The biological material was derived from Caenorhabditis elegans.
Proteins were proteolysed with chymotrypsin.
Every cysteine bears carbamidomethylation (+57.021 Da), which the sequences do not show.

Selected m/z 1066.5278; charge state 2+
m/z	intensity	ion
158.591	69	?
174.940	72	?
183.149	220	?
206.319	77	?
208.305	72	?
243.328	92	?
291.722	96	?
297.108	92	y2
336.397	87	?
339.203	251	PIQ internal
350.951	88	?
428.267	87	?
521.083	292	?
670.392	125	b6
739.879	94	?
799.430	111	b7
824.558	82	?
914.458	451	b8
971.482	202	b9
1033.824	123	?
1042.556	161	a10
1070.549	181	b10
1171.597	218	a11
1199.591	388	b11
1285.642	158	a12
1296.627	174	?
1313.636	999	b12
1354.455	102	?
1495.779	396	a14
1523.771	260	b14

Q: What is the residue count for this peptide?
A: It has 19 residues.

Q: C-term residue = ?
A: Tyrosine, symbol Y.

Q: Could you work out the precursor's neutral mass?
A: Neutral mass: 2131.041 Da; formula: (m/z − 1.00728) × 2.

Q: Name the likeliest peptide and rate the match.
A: RSAILEEDGVENPIQLADY
Estimated probability: 0.99